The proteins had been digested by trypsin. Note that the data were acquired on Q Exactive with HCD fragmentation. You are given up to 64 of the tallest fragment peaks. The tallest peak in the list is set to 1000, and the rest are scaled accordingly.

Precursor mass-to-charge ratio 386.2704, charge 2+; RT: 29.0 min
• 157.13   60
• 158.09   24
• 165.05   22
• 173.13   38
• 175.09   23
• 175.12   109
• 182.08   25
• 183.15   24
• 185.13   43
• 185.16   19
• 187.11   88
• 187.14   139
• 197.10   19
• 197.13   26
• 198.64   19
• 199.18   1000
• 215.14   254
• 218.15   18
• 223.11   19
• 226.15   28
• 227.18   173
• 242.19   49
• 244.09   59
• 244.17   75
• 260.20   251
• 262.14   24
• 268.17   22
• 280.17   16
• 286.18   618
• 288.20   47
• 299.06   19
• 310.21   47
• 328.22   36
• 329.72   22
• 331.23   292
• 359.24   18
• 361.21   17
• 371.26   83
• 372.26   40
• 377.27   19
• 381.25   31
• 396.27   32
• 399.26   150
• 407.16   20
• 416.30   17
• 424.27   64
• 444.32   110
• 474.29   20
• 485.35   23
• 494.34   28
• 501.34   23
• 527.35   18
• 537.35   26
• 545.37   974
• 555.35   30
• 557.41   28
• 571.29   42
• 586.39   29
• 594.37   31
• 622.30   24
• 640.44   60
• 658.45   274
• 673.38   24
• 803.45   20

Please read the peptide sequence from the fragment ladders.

Precursor m/z 386.2704 at 2+ works out to 770.526 Da neutral mass.

y ladder, starting at 19.018 for water plus a proton, read from the C-terminus:
y2 260.20: +241.18 = perhaps K + L/I (order unknown)
y3 331.23: +71.03 = A
y4 444.32: +113.09 = L/I
y5 545.37: +101.05 = T
y6 658.45: +113.08 = L/I
Difference between MH+ and the last y ion: 113.08 = L/I

b-ion ladder, read starting at the N-terminus, from a single proton (1.007):
b2 227.18: +226.17 = a mass that would fit L/I + L/I
b3 328.22: +101.04 = T

What the steps support is LLTLA[241.18]; they leave the rest open. L = Leu or Ile.

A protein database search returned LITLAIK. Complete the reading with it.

241.18 = IK (calculated 241.179)
Its calculated mass is 770.527 Da, and the precursor gives 770.526.

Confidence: good
Explained peaks:
y2	260.20
y3	331.23
y4	444.32
y5	545.37
y6	658.45
b2	227.18
b3	328.22
y2-18	242.19
y5-18	527.35
y6-18	640.44
b3-18	310.21
b5-18	494.34
a2	199.18
parent-18^2	377.27
int LA-28	157.13
int LA	185.13
int IT-28	187.14
int IT-18	197.13
int IT	215.14
int TLA-18	268.17
int TLA	286.18
int ITLA	399.26